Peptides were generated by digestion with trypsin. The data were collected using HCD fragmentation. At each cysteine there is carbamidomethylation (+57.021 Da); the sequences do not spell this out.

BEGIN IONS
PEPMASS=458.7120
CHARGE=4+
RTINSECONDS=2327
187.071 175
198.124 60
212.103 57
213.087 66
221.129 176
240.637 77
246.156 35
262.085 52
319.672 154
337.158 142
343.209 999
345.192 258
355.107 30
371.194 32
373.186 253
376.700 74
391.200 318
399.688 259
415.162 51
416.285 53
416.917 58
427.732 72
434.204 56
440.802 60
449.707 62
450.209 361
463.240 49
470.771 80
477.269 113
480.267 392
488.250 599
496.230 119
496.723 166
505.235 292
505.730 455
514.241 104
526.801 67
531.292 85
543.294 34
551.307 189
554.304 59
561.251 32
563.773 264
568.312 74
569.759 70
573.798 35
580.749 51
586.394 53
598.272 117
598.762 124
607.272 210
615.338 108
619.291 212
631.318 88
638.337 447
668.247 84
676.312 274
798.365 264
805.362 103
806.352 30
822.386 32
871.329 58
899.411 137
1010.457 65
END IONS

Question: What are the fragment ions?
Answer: internal-GQ[Deamidated] (187.071), internal-DP (213.087), y4^2 (240.637), y2 (246.156), internal-TC (262.085), y6^2 (319.672), y3 (343.209), b3-H2O (373.186), b3 (391.200), y7^2 (399.688), internal-PMGQ[Deamidated] (415.162), y8^2 (450.209), y4-NH3 (463.240), y4 (480.267), b4 (488.250), y9-H2O^2 (505.235), y9-NH3^2 (505.730), y9^2 (514.241), y5 (551.307), y10-H2O^2 (569.759), y11-H2O^2 (598.272), y11-NH3^2 (598.762), y11^2 (607.272), b5 (619.291), y6 (638.337), b6 (676.312), y7 (798.365), b7 (805.362), y8 (899.411), y9-NH3 (1010.457)

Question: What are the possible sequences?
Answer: KFDPMGQ[Deamidated]QTCSAHPAR (very strong, 98%)

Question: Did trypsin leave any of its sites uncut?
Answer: Count: 1. Location: after K1.

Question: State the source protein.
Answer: H/ACA ribonucleoprotein complex subunit 3 (NOP10, Q9NPE3), residues 19 to 34.

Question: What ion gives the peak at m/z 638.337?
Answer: The peak at m/z 638.337 comes from y6, that is, the last 6 residues (SAHPAR), charge 1+.

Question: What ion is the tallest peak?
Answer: The ion at m/z 343.209 is y3, corresponding to the last 3 residues (PAR), charge 1+.